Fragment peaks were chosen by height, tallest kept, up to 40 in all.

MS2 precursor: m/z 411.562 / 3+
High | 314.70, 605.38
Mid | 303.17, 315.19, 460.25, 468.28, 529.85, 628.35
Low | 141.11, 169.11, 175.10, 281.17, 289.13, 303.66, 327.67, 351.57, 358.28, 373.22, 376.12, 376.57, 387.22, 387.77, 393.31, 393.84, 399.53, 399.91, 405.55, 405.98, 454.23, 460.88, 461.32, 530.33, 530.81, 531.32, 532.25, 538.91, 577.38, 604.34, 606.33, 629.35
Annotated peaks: 175.10 -> y1, 460.25 -> y4, 531.32 -> y5, 628.35 -> y6, 314.70 -> y6++, 468.28 -> b1, 605.38 -> b2, 303.17 -> b2++, 387.22 -> b4++, 529.85 -> b7++, 577.38 -> a2, 532.25 -> y5 isotope, 606.33 -> b2 isotope, 629.35 -> y6 isotope
Matches: {"(tmtpro)-YHPAGLDR": "99%"}
Calculated monoisotopic mass: 1231.6634 Da | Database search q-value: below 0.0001 | Organism: Streptomyces formicae | Neutral mass: 1231.664 Da | Residues the ladder does not order: G5-D7

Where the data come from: The sample was sourced from Streptomyces formicae. Sample details: material: whole-cell biomass; medium: SFM agar; time: 5 days growth. The digesting enzyme was trypsin. Instrument used: Orbitrap Eclipse. Fragmentation used: CID. Fragment masses are of low resolution, good to about 0.5 m/z.